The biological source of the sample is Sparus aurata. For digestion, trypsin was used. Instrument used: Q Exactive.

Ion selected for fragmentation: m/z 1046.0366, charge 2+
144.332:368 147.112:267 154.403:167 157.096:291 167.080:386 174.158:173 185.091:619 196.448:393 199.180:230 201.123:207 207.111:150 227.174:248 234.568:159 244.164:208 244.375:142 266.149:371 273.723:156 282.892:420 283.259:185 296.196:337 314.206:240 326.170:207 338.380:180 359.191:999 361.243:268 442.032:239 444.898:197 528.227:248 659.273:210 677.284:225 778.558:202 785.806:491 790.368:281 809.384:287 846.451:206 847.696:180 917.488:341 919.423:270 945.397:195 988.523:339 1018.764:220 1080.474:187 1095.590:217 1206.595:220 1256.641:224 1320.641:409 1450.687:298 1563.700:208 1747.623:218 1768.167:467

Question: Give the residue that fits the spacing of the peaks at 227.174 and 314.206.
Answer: The peaks are 87.032 apart, matching serine (S) with residue mass 87.032.

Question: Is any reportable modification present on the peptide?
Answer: Yes, oxidation on M10.

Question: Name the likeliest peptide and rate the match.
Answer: LLSLTNENAM[Oxidation]AANEELTIK, very high, 99%

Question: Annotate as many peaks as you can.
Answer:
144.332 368 none
147.112 267 y1
154.403 167 none
157.096 291 none
167.080 386 none
174.158 173 none
185.091 619 none
196.448 393 none
199.180 230 a2
201.123 207 none
207.111 150 none
227.174 248 b2
234.568 159 none
244.164 208 none
244.375 142 none
266.149 371 none
273.723 156 none
282.892 420 none
283.259 185 none
296.196 337 b3-H2O
314.206 240 b3
326.170 207 none
338.380 180 none
359.191 999 none
361.243 268 y3
442.032 239 none
444.898 197 none
528.227 248 none
659.273 210 none
677.284 225 none
778.558 202 none
785.806 491 none
790.368 281 none
809.384 287 none
846.451 206 y7
847.696 180 none
917.488 341 y8
919.423 270 none
945.397 195 none
988.523 339 y9
1018.764 220 none
1080.474 187 none
1095.590 217 none
1206.595 220 y11
1256.641 224 y12-CH4SO
1320.641 409 y12
1450.687 298 none
1563.700 208 none
1747.623 218 none
1768.167 467 none

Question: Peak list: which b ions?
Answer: b2 and b3.

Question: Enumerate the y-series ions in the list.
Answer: y1, y3, y7, y8, y9, y11 and y12.

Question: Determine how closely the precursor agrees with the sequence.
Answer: The expected m/z is 1046.0355, making the error +1.0 ppm.

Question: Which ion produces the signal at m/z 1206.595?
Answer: Assignment for m/z 1206.595: y11, i.e. the last 11 residues (AMAANEELTIK), charge 1+.